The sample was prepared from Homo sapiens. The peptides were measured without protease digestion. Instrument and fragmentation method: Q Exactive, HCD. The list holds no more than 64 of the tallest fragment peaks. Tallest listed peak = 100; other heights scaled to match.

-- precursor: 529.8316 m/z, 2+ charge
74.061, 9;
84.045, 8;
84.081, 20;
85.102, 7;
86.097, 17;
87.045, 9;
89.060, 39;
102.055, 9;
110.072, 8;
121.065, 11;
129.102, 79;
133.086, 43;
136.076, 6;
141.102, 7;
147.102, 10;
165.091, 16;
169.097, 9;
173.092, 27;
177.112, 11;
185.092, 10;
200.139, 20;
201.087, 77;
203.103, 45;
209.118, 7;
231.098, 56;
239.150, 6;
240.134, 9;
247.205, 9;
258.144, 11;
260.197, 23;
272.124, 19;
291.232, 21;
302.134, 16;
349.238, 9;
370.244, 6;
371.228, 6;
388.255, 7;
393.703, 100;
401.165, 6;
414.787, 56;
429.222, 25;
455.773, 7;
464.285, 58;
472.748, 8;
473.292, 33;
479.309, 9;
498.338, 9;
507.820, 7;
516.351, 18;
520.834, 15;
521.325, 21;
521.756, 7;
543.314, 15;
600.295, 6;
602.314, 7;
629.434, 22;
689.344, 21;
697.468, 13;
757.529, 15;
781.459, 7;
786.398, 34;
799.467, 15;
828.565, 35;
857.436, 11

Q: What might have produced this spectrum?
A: TEAKIKQKL
Estimated confidence: 99%

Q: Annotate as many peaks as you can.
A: y2 260.197, y3 388.255, y4 516.351, y5 629.434, y6 757.529, y7 828.565, y7++ 414.787, y8++ 479.309, b2 231.098, b3 302.134, b5 543.314, b7 799.467, b8++ 464.285, y3-H2O 370.244, y3-NH3 371.228, y4-H2O 498.338, b7-H2O 781.459, b8-NH3++ 455.773, a1 74.061, a2 203.103, immonium E-H2O 84.045, immonium K-NH3 84.081, immonium L/I 86.097, immonium E 102.055

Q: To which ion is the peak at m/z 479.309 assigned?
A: At m/z 479.309: y8++, corresponding to the last 8 residues (EAKIKQKL), charge 2+.